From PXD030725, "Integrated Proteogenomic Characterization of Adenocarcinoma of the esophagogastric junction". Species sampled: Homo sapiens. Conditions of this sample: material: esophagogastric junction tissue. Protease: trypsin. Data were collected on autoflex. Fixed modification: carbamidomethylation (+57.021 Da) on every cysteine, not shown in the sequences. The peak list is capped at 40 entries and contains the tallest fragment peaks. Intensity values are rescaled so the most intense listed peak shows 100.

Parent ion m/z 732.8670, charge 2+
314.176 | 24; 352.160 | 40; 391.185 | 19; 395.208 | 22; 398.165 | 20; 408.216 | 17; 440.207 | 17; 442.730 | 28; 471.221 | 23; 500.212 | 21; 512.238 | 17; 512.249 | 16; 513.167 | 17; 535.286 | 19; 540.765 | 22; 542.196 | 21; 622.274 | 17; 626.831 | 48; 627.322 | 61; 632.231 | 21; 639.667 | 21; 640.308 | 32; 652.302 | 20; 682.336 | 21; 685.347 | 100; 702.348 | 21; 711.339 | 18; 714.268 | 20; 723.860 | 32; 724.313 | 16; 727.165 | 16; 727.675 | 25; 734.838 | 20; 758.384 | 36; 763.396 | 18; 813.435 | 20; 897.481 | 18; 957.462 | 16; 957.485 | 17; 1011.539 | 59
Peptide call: [-17.0265]-QTPSGPTKPSEGPAK 0.90
PTMs: cyclisation to pyroglutamate on the N-terminus
Chemical formula: C63H101N17O23
Theoretical neutral mass: 1463.7256 Da
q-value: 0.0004
Protein match: Leiomodin-1 (LMOD1, P29536)
Taxon: Homo sapiens
Observed mass: 1463.719 Da
Peak assignments: 626.831 is y13^2+, 652.302 is b7, 685.347 is y7, 723.860 is precursor-18^2+, 813.435 is y8, 897.481 is y9-17, 1011.539 is y10